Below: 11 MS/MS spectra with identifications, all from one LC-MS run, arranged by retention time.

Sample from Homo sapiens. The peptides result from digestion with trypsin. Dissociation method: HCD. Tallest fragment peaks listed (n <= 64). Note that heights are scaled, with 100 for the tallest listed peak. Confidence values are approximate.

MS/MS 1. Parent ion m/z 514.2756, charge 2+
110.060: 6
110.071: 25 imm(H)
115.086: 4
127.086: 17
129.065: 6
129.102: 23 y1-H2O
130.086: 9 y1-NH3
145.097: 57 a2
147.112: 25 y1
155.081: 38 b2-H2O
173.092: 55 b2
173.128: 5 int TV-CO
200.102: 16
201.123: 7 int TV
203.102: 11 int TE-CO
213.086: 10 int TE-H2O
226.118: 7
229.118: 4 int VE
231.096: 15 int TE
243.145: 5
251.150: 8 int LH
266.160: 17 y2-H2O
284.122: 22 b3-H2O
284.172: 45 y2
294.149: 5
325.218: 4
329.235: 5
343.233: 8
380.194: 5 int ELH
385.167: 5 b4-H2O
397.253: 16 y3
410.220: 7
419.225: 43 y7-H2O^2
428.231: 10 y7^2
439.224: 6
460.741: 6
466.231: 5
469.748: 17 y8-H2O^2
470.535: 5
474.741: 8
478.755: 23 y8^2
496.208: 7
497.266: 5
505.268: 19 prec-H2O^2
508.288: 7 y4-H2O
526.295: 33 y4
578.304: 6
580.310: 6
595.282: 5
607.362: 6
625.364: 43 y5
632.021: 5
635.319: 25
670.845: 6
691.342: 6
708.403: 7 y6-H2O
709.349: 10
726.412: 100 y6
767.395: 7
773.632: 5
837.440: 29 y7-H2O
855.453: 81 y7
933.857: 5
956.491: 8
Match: ATETVELHK
Estimated confidence: 0.99
Modifications: none | Chemical formula: C44H74N12O16 | Theoretical neutral mass: 1026.5346 Da | Precursor error: +2.0 ppm | Order not shown by the fragments: none

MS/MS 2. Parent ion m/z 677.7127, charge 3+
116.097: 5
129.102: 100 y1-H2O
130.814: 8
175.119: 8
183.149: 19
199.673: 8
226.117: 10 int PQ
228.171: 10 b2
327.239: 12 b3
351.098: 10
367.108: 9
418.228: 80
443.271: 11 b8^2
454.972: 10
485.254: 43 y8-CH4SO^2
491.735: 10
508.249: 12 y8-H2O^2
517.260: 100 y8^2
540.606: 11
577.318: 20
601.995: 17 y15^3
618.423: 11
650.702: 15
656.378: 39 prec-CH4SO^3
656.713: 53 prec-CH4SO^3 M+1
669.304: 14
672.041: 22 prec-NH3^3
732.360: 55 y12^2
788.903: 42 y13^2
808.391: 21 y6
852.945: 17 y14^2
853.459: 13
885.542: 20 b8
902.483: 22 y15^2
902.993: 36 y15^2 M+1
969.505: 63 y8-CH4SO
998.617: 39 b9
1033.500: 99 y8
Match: KVVKITSEIPQTERM(+15.99)QK
Estimated confidence: 0.90
Modifications: oxidation on M15 | Chemical formula: C87H155N25O28S | Theoretical neutral mass: 2030.1194 Da | Precursor error: -1.5 ppm | Order not shown by the fragments: K1-V2, T6-E8, P10-Q11, T12-K17

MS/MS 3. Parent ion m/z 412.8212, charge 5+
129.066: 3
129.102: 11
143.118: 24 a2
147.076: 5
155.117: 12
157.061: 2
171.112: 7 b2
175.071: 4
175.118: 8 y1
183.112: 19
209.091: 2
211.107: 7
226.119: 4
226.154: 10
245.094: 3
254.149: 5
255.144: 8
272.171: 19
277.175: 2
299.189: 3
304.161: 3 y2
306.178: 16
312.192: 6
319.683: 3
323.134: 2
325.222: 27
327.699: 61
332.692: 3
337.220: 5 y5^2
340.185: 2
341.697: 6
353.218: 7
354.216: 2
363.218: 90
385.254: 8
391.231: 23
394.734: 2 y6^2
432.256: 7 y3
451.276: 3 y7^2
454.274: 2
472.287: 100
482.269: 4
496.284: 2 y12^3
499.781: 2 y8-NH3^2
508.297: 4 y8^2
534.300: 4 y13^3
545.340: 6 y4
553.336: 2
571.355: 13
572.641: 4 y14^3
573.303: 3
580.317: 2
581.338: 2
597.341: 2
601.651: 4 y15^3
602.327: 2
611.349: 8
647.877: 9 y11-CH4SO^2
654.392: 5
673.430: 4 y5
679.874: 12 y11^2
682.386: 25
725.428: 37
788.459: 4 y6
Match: GLSSDNKPM(+15.99)VNLDKLKER
Estimated confidence: 0.99
Modifications: oxidation on M9 | Chemical formula: C86H150N26O30S | Theoretical neutral mass: 2059.0732 Da | Precursor error: -1.7 ppm | Order not shown by the fragments: G1-L2, P8-V10

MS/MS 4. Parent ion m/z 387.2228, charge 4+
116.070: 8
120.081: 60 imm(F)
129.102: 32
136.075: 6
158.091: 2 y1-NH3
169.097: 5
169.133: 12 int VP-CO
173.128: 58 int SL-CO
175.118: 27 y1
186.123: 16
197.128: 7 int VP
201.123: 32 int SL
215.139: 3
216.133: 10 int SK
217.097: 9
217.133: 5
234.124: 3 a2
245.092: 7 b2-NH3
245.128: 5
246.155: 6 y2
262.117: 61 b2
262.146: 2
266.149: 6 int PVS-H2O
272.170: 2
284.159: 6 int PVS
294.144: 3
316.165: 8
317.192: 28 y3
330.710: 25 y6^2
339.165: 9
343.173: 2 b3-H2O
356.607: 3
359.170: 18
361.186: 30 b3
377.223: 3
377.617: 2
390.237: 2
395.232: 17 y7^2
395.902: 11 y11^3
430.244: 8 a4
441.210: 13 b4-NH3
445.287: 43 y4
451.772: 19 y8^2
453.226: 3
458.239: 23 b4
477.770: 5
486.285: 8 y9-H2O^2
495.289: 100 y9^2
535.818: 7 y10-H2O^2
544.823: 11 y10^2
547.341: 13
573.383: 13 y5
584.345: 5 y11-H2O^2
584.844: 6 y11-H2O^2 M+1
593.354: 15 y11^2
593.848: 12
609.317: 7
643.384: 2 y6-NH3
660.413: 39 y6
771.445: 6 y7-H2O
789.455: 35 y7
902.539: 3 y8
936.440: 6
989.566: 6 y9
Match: FNVPVSLESKKAAR
Estimated confidence: 0.99
Modifications: none | Chemical formula: C69H116N20O20 | Theoretical neutral mass: 1544.8675 Da | Precursor error: -3.5 ppm | Order not shown by the fragments: F1-N2

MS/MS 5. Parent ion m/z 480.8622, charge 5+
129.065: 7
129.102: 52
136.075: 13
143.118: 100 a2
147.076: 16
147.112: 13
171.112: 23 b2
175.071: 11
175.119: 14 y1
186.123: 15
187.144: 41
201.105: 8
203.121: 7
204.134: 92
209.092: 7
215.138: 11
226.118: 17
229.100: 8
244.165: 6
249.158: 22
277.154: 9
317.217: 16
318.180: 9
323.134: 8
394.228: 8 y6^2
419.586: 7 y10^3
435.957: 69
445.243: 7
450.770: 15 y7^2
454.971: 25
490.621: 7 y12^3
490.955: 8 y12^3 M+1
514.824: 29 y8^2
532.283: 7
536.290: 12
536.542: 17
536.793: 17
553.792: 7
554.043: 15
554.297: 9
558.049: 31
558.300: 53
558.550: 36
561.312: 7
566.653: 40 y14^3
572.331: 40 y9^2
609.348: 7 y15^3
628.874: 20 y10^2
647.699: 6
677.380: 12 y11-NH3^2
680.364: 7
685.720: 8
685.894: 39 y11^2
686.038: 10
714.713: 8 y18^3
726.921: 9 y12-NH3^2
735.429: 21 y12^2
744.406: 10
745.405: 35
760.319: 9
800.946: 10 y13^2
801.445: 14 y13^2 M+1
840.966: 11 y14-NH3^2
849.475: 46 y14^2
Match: GLSSDNKPMVNLDKLKERAQR via the M+1 peak
Estimated confidence: 0.90
Modifications: none | Chemical formula: C100H175N33O33S | Theoretical neutral mass: 2398.2751 Da | Order not shown by the fragments: G1-L2, S4-N6, K16-Q20

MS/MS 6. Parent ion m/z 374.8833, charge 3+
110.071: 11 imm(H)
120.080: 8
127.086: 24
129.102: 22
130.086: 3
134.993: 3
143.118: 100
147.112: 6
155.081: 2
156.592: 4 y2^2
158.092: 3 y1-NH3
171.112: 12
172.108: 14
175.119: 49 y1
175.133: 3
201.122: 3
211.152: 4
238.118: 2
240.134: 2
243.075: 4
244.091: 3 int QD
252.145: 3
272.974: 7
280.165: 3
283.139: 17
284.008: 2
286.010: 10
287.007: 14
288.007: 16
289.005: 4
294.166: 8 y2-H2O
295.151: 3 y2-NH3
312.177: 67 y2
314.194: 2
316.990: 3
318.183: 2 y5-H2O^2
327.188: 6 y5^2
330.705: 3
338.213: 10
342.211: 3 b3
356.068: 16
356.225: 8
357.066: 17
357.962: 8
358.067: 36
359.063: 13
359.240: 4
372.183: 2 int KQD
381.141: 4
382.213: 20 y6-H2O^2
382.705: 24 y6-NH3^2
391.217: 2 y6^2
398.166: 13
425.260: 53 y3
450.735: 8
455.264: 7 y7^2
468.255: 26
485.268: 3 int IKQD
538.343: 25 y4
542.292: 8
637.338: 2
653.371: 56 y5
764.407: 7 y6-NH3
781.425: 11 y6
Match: (+43.01)-GIKQDLIHR
Estimated confidence: 0.99
Modifications: carbamylation on the N-terminus | Chemical formula: C48H83N17O14 | Theoretical neutral mass: 1121.6305 Da | Precursor error: -2.2 ppm | Order not shown by the fragments: G1-I2

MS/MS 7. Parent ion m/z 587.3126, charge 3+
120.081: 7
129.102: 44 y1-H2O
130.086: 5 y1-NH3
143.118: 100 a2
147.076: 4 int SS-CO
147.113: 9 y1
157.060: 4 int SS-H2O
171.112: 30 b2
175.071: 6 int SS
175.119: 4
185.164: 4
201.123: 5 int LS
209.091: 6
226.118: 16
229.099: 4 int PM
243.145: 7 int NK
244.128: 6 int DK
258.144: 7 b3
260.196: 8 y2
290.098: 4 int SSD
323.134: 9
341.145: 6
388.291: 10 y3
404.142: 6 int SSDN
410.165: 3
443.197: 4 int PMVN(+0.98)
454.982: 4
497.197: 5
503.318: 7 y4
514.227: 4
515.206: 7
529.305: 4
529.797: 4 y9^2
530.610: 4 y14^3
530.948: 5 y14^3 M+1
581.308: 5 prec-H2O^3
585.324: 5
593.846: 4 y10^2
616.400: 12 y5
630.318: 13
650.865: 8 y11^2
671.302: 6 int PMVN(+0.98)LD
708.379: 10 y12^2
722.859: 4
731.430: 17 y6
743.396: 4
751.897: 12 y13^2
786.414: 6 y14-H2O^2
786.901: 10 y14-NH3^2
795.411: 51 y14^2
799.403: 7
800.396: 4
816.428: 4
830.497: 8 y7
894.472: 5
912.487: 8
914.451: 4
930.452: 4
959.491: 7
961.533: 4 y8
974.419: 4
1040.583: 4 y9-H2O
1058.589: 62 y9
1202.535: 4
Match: GLSSDNKPMVN(+0.98)LDKLK
Estimated confidence: 0.99
Modifications: deamidation on N11 | Chemical formula: C75H130N20O26S | Theoretical neutral mass: 1758.9186 Da | Precursor error: -1.5 ppm | Order not shown by the fragments: G1-L2

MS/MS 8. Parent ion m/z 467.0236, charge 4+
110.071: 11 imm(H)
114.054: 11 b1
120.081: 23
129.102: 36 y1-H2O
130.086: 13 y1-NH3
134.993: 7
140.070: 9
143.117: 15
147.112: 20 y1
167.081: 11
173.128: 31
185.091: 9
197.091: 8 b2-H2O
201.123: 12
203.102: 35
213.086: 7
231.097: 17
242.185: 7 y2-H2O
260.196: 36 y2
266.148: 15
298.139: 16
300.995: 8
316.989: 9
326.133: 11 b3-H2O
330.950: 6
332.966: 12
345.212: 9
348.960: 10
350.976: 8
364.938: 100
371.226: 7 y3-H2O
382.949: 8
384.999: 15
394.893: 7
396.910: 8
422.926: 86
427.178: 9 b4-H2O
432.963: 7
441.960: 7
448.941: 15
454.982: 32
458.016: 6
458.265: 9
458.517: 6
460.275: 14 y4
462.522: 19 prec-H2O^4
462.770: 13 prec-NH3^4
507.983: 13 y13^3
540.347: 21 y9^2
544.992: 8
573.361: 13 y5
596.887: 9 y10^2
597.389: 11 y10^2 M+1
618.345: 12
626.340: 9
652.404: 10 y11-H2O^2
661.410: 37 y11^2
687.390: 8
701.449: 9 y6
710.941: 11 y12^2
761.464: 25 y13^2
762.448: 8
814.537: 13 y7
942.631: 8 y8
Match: (+42.01)-ATETVELHKLKLAELK
Estimated confidence: 0.99
Modifications: acetylation on the N-terminus | Chemical formula: C84H145N21O26 | Theoretical neutral mass: 1864.0670 Da | Precursor error: -0.9 ppm | Order not shown by the fragments: T2-E3, A13-E14

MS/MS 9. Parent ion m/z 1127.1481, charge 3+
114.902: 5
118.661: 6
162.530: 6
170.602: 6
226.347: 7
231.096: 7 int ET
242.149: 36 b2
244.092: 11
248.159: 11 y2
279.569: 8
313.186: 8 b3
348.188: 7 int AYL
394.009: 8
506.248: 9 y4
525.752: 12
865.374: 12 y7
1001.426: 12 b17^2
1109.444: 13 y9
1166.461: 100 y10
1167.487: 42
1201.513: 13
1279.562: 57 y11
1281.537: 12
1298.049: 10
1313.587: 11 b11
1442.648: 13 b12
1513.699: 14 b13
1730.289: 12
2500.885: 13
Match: LQAYLEEHAEEEAN(+0.98)EEDVLGDETEEEETK
Estimated confidence: 0.85
Modifications: deamidation on N14 | Chemical formula: C140H211N33O64 | Theoretical neutral mass: 3378.4271 Da | Precursor error: -1.4 ppm | Order not shown by the fragments: L1-Q2, Y4-E11, N14-D17, D21-E22, T23-E25, T28-K29

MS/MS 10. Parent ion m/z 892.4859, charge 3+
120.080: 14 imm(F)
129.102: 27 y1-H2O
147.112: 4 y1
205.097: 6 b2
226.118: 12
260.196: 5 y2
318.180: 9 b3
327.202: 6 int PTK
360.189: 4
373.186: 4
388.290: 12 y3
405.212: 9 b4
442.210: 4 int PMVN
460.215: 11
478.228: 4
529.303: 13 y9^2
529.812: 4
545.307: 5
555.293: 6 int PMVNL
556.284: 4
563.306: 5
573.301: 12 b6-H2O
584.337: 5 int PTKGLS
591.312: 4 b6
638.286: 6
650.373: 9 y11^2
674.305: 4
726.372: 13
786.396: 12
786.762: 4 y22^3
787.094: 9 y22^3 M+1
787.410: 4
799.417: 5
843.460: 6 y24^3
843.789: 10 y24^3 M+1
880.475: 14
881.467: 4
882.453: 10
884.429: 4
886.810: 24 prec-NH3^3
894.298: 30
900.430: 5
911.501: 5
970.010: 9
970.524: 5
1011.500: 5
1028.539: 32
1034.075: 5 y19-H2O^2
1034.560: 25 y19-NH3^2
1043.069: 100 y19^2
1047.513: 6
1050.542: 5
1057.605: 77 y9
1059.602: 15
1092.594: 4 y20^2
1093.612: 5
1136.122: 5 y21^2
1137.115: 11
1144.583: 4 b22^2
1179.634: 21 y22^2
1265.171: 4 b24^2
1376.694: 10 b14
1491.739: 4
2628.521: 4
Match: FGISSVPTKGLSSDNKPMVNLDKLK
Estimated confidence: 0.90
Modifications: none | Chemical formula: C118H199N31O37S | Theoretical neutral mass: 2674.4364 Da | Precursor error: -0.2 ppm | Order not shown by the fragments: P7-D14, N15-K16, P17-D22

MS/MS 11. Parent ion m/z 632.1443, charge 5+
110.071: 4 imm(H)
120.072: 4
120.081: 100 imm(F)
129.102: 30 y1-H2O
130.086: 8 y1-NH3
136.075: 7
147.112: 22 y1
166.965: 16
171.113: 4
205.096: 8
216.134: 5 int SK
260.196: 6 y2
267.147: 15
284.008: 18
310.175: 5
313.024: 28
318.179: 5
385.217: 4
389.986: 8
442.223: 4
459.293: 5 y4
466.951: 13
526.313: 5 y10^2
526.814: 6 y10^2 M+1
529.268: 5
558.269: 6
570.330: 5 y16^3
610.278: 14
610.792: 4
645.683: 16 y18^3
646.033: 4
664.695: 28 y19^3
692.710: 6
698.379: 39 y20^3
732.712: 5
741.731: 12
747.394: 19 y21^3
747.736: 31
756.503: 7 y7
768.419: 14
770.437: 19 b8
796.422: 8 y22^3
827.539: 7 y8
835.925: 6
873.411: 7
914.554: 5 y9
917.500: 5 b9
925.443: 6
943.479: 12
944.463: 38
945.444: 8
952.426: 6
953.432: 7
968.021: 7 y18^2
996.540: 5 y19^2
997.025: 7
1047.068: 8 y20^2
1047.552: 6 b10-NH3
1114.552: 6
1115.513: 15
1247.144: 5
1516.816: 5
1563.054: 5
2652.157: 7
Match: ISKPSVSAFFTGPEELKDTAHSAALLAQLK
Estimated confidence: 0.90
Modifications: none | Chemical formula: C143H230N36O44 | Theoretical neutral mass: 3155.6867 Da | Precursor error: -0.5 ppm | Order not shown by the fragments: I1-A8, P13-E14, E15-A20, A24-L26, A27-Q28